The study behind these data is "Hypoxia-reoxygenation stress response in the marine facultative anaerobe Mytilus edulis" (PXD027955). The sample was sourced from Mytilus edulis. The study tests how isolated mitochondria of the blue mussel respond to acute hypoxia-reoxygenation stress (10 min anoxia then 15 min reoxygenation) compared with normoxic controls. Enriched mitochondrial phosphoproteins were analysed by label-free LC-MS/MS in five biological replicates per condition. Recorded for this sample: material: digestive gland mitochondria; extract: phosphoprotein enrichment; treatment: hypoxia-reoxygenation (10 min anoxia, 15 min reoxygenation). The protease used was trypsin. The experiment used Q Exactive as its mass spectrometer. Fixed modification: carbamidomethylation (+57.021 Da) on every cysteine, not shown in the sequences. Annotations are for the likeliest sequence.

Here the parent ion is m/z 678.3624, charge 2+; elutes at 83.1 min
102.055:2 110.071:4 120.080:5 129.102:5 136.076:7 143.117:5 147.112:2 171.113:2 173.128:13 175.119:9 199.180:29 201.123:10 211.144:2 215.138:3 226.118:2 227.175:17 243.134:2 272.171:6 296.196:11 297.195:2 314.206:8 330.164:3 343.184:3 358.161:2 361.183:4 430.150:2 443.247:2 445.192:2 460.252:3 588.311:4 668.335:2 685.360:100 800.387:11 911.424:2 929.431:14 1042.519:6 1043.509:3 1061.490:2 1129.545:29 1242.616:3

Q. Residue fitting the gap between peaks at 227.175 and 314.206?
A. The gap amounts to 87.031; the matching residue is serine (S) at residue mass 87.032.

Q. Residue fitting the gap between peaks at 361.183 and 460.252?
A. A difference of 99.069 is observed; it matches valine (V), residue mass 99.068.

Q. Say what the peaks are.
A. 175.119 y1, 361.183 y3, 460.252 y4, 588.311 y6, 685.360 y7, 343.184 y7 2+, 800.387 y8, 929.431 y9, 1042.519 y10, 1129.545 y11, 227.175 b2, 314.206 b3, 668.335 y7-NH3, 911.424 y9-H2O, 296.196 b3-H2O, 199.180 a2, 143.117 internal AV-CO, 171.113 internal AV, 173.128 internal LS-CO, 201.123 internal LS, 215.138 internal LE-CO, 226.118 internal PGA, 243.134 internal LE, 330.164 internal SLE, 358.161 internal LED, 443.247 internal LSLE, 445.192 internal SLED, 102.055 imm(E)

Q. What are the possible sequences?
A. ILSLEDPGAVGER
Confidence in the match: 99%
Runners-up: none close